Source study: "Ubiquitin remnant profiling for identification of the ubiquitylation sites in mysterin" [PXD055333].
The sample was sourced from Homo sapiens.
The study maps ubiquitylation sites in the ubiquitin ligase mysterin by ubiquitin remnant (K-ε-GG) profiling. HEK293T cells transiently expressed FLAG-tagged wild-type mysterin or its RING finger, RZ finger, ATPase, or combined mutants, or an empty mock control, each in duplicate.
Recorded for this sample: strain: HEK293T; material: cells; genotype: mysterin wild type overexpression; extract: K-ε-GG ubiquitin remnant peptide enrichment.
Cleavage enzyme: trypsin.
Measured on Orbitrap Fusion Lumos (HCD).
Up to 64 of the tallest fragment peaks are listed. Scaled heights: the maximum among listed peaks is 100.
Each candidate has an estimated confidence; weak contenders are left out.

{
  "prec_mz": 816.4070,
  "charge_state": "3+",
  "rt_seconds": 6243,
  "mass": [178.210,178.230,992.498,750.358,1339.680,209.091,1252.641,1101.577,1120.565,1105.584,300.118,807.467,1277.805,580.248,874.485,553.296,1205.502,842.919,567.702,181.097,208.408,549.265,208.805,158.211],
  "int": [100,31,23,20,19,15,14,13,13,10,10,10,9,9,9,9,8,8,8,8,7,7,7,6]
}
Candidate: (pyro)-QPPSDAALTMLSFIK(gg)SNC(cam)TLR - 0.90
Molecular formula: C105H171N29O34S2; Theoretical neutral mass: 2446.1985 Da; Mass error: +0.3 ppm; Matched intensity: 36%; Bond coverage: 7 of 20; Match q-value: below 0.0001; Protein: E3 ubiquitin-protein ligase RNF213 (RNF213, Q63HN8); Taxon: Homo sapiens; Observed mass: 2446.199 Da; Stretches of unproven order: Q1-P2, P3-L8, T9-L11, S16-R21
Identified fragments: 750.36 y6 | 992.50 y7 | 1105.58 y8 | 553.30 y8++ | 1252.64 y9 | 1339.68 y10 | 842.92 y13++ | 209.09 b2 | 181.10 a2 | 300.12 int(PSD)